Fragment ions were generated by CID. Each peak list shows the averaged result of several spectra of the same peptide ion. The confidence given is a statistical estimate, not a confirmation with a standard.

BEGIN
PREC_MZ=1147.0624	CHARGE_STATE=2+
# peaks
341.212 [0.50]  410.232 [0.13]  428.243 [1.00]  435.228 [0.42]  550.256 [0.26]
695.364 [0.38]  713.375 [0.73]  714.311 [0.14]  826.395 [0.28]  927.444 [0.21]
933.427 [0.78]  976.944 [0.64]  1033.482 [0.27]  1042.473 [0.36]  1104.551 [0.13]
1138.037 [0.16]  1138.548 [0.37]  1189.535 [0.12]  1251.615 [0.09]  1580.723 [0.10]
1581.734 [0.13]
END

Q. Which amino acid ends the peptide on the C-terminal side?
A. Arginine, written R.

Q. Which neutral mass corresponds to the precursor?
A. 2292.110 Da, the result of (m/z minus 1.00728) times 2.

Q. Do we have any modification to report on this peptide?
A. Yes, report deamidation on N12.

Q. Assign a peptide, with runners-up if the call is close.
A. NLLSPSTPFFFN(deam)TLYDPYR 99%

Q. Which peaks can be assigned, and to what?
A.
341.212  b3
410.232  b4-H2O
428.243  b4
435.228  y3
550.256  y4
695.364  b7-H2O
713.375  b7
826.395  y6
927.444  y7
933.427  y15^2
976.944  y16^2
1033.482  y17^2
1042.473  y8
1104.551  b10
1138.037  parent-H2O^2
1138.548  parent-NH3^2
1189.535  y9
1251.615  b11
1580.723  y12
1581.734  y12 iso1

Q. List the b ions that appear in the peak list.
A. b3, b4, b7, b10 and b11.

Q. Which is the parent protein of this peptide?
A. Probable UDP-arabinopyranose mutase 1 (UPTG, P80607), residues 133 to 151.

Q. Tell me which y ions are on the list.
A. y3, y4, y6, y7, y8, y9, y12, y15, y16 and y17.